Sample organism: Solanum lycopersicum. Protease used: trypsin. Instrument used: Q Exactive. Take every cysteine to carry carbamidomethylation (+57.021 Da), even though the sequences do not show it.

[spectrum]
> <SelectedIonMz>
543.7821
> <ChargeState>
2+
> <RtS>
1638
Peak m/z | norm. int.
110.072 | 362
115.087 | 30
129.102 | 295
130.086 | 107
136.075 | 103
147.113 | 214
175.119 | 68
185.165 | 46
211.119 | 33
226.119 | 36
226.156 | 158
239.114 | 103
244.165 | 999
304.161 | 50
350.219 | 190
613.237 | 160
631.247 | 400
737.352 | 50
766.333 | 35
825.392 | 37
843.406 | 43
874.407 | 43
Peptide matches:
1. LVHTNYDPK [99%]
Modified residues: none
Molecular formula: C49H75N13O15
Calculated monoisotopic mass: 1085.5506 Da
Share of listed intensity explained: 78%
Bond coverage: 4 of 8
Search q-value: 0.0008
Organism: Solanum lycopersicum
Observed mass: 1085.550 Da
Residues whose order the peaks leave open: L1-V2, T4-D7
Interpreted peaks: 147.113 is y1, 244.165 is y2, 737.352 is y6, 874.407 is y7, 350.219 is b3, 843.406 is b7, 129.102 is y1-H2O, 130.086 is y1-NH3, 226.156 is y2-H2O, 825.392 is b7-H2O, 185.165 is a2, 211.119 is internal HT-CO, 239.114 is internal HT, 110.072 is H immonium, 136.075 is Y immonium